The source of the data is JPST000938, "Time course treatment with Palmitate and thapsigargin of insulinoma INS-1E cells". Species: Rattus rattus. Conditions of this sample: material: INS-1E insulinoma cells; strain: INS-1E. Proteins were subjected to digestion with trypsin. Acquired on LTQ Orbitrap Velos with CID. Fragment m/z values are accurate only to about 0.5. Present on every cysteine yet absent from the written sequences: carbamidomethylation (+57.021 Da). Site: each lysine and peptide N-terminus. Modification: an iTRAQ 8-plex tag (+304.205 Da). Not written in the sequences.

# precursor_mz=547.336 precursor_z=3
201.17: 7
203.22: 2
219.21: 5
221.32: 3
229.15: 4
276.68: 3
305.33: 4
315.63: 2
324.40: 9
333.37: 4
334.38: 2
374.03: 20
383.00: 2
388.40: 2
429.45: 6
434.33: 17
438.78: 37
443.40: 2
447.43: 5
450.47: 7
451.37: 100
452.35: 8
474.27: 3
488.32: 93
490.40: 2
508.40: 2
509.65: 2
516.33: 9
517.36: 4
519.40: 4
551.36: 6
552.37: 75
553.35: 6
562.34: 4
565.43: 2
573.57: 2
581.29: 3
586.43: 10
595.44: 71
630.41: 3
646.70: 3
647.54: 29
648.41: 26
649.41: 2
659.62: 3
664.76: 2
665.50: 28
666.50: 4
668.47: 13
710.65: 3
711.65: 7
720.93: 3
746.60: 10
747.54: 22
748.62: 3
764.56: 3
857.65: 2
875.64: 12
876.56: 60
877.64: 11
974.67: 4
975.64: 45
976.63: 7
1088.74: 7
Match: ETLVEVLTK [0.90]
Calculated monoisotopic mass: 1639.0017 Da
Share of listed intensity explained: 80%
Bond coverage: 6 of 8
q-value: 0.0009
From protein: Unconventional myosin-IXb (Myo9b, Q63358)
Residues: 447-455
Observed mass: 1638.986 Da
Residues the ladder does not order: T2-V4
Peak identities:
333.37 y3 2+
374.03 y4-H2O 2+ or b4 2+
434.33 b1
438.78 b5 2+
447.43 y5 2+
451.37 y1
452.35 y1 isotope
488.32 b6 2+
552.37 y2
586.43 b8-H2O 2+
595.44 b8 2+
630.41 b3-H2O
647.54 y3-H2O
665.50 y3
666.50 y3 isotope
746.60 y4-H2O
747.54 b4
748.62 b4 isotope
764.56 y4
875.64 y5-H2O
876.56 b5
877.64 b5 isotope
974.67 y6-H2O
975.64 b6
976.63 b6 isotope
1088.74 b7